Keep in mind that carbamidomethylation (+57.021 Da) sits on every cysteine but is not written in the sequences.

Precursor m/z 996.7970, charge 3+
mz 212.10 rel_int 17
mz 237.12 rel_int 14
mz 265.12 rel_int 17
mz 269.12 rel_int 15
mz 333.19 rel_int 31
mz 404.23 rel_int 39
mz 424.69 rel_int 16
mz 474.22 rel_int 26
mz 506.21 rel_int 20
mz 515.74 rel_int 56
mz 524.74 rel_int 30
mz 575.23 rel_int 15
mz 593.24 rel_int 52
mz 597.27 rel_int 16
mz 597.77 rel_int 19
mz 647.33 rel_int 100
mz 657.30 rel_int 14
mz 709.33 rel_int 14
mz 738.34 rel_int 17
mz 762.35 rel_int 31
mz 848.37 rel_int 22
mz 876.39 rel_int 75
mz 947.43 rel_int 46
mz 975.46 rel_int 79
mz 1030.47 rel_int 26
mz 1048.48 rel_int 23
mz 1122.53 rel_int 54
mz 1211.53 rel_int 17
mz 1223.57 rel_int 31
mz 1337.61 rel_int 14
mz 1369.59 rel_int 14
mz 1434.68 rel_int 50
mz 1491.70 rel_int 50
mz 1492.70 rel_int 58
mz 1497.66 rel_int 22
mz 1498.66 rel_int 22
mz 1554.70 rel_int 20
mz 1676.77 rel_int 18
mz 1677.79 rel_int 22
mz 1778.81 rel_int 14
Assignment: GHSSHSPSAVTYTGQGPNTFVNDGWASAR
How sure: 99%
Modified residues: none; Molecular formula: C128H186N40O44; Error: +4.9 ppm; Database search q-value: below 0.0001; Order taken from the database: G1-H5, P7-A9, G14-Q15, G24-W25, S27-R29
Peaks accounted for:
ion	m/z
y6	647.33
y9	975.46
y8	876.39
y14 iso1	1492.70
b11-H2O 2+	515.74
y10	1122.53
b6	593.24
y13	1434.68
y14	1491.70
b10	947.43
y4	404.23
y11	1223.57
y7	762.35
y3	333.19
b11 2+	524.74
b11-H2O	1030.47
b10 2+	474.22
b11	1048.48
b15 iso1	1498.66
b15	1497.66
b9	848.37
b16	1554.70
b5	506.21
b12-H2O 2+ iso1	597.77
y16	1676.77
int TY	265.12
b12	1211.53
int PN	212.10
b9 2+	424.69
b12-H2O 2+	597.27
b6-H2O	575.23
int GPN	269.12
y13-NH3 2+	709.33
y12	1337.61
int TY-CO	237.12

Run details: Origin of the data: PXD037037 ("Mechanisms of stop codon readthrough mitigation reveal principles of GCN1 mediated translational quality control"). Organisms in this study: Caenorhabditis elegans and Homo sapiens. Protein cleavage by trypsin. Recorded with HCD fragmentation (instrument: Q Exactive HF).